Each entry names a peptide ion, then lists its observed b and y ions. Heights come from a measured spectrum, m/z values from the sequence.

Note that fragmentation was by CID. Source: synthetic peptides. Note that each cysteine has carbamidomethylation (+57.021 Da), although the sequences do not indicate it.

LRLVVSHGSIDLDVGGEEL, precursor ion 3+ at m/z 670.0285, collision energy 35
261.145	5	y2
270.192	1	b2
291.210	1	b5++
383.277	1	b3
390.187	2	y3
403.256	2	b7++
447.209	3	y4
475.283	1	b9++
482.345	3	b4
504.230	17	y5
531.825	7	b10++
581.413	5	b5
589.338	9	b11++
603.298	15	y6
645.880	21	b12++
668.445	1	b6
670.820	1	y13++
714.336	2	y14++
718.325	5	y7
752.928	91	b14++
763.870	2	y15++
781.438	26	b15++
805.504	1	b7
809.949	24	b16++
813.404	2	y16++
831.409	6	y8
862.526	1	b8
874.471	100	b17++
946.436	3	y9
947.997	3	y18++
949.558	1	b9
1059.520	3	y10
1062.642	1	b10
1146.552	1	y11
1177.669	1	b11
1203.574	1	y12
1405.780	1	b13

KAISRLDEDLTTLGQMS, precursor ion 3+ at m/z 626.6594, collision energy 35
200.139	1	b2
237.090	4	y2
313.223	1	b3
335.224	1	b6++
365.149	1	y3
392.737	1	b7++
400.255	1	b4
422.170	3	y4
457.259	1	b8++
514.772	2	b9++
535.254	3	y5
556.357	1	b5
571.314	4	b10++
636.302	1	y6
669.441	1	b6
672.362	8	b12++
728.904	32	b13++
737.350	2	y7
757.415	8	b14++
783.377	1	y14++
784.468	1	b7
821.444	100	b15++
839.919	1	y15++
850.434	1	y8
875.438	3	y16++
886.964	20	b16++
913.510	1	b8
965.461	1	y9
1028.537	1	b9
1094.503	1	y10
1141.621	1	b10
1209.530	1	y11
1242.669	1	b11
1513.822	1	b14

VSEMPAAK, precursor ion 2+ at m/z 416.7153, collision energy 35
147.113	4	y1
187.108	33	b2
193.624	2	y4++
218.150	2	y2
259.144	1	y5++
289.187	2	y3
316.150	8	b3
323.665	3	y6++
367.181	10	y7++
386.240	26	y4
447.191	7	b4
517.280	27	y5
544.244	1	b5
615.281	2	b6
646.323	100	y6
686.318	3	b7
733.355	43	y7

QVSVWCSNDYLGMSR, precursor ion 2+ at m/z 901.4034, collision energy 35
262.151	3	y2
315.166	6	b3
393.191	7	y3
414.235	7	b4
421.197	1	y7++
450.213	57	y4
478.219	1	y8++
521.735	1	y9++
563.297	41	y5
600.314	11	b5
601.750	3	y10++
694.790	27	y11++
726.360	32	y6
744.324	10	y12++
760.345	8	b6
787.840	17	y13++
837.374	24	y14++
841.387	19	y7
847.377	21	b7
955.430	22	y8
961.420	4	b8
1042.462	61	y9
1076.447	4	b9
1202.493	100	y10
1239.510	8	b10
1352.594	16	b11
1388.572	81	y11
1409.615	5	b12
1487.641	9	y12
1540.656	7	b13
1574.673	26	y13
1627.688	7	b14
1673.741	1	y14

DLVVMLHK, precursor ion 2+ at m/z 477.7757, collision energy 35
147.113	3	y1
229.118	46	b2
264.652	1	y4++
284.172	6	y2
314.186	1	y5++
328.187	27	b3
363.720	29	y6++
397.256	8	y3
420.262	13	y7++
427.255	7	b4
528.296	35	y4
558.296	4	b5
627.365	100	y5
671.380	3	b6
726.433	65	y6
808.439	12	b7
839.517	1	y7

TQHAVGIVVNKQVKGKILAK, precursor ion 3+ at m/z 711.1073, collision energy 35
218.150	1	y2
230.114	3	b2
269.143	1	b5++
315.221	1	y6++
331.234	3	y3
354.195	1	b7++
367.172	12	b3
379.268	1	y7++
403.730	1	b8++
428.803	1	y8++
438.210	13	b4
444.318	2	y4
453.264	1	b9++
492.832	4	y9++
510.285	1	b10++
537.278	14	b5
556.879	3	y10++
572.413	2	y5
574.333	1	b11++
594.299	4	b6
613.901	3	y11++
629.434	18	y6
638.362	8	b12++
663.435	7	y12++
687.896	12	b13++
751.944	1	b14++
757.529	8	y7
769.511	11	y14++
780.454	2	b15++
798.022	79	y15++
806.452	6	b8
844.502	5	b16++
847.556	79	y16++
856.598	8	y8
883.075	81	y17++
905.520	3	b9
951.604	100	y18++
957.586	10	b18++
984.656	8	y9
993.105	22	b19++
1015.633	1	y19++
1019.563	2	b10
1112.751	1	y10
1147.658	2	b11
1226.794	2	y11
1275.717	1	b12
1325.863	1	y12
1374.785	1	b13
1424.931	1	y13
1502.880	1	b14
1538.015	1	y14
1595.037	1	y15

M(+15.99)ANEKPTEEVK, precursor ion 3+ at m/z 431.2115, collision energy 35
147.113	8	y1
188.116	1	y3++
219.080	14	b2
246.181	73	y2
252.637	3	y4++
303.161	16	y5++
333.123	8	b3
344.160	22	b6++
351.687	41	y6++
375.224	52	y3
394.684	46	b7++
415.735	30	y7++
459.205	24	b8++
462.165	11	b4
480.256	23	y8++
504.266	53	y4
537.277	100	y9++
572.796	68	y10++
573.261	68	b10++
590.260	36	b5
605.314	8	y5
687.313	3	b6
702.367	21	y6
830.462	2	y7
917.403	2	b8
1046.446	2	b9

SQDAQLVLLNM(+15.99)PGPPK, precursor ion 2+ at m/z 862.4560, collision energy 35
244.166	1	y2
331.125	2	b3
341.218	22	y3
398.240	3	y4
402.162	5	b4
435.231	1	y8++
495.293	69	y5
530.221	6	b5
541.307	1	y10++
597.849	1	y11++
642.328	24	y6
643.305	20	b6
661.879	1	y12++
697.397	4	y13++
742.373	39	b7
754.911	4	y14++
756.371	91	y7
855.457	2	b8
869.455	21	y8
968.541	35	b9
982.539	100	y9
1081.607	45	y10
1082.584	28	b10
1194.692	21	y11
1229.620	66	b11
1322.750	9	y12
1326.672	1	b12
1383.694	18	b13
1393.787	1	y13
1480.746	1	b14
1508.814	2	y14
1577.799	2	b15

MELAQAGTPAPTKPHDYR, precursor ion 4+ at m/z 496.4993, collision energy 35
175.119	1	y1
197.428	1	y4+++
227.108	1	y3++
261.090	22	b2
272.477	1	y6+++
295.638	1	y4++
306.159	1	y7+++
338.182	17	y2
338.510	17	y8+++
344.164	1	y5++
362.189	1	y9+++
374.174	6	b3
394.540	85	y10+++
408.212	1	y6++
428.223	5	y11+++
445.212	2	b4
447.230	4	y12+++
453.209	1	y3
458.735	1	y7++
510.929	1	b15+++
513.595	2	y14+++
542.780	18	y9++
549.272	2	b16+++
573.270	5	b5
574.969	31	y16+++
591.307	100	y10++
603.626	1	b17+++
641.831	3	y11++
644.307	2	b6
648.834	1	b13++
670.341	4	y12++
687.321	1	y5
697.361	14	b14++
701.329	6	b7
705.860	2	y13++
765.890	1	b15++
802.376	12	b8
805.408	1	y15++
815.416	1	y6
899.429	1	b9
926.471	1	y17++
970.466	1	b10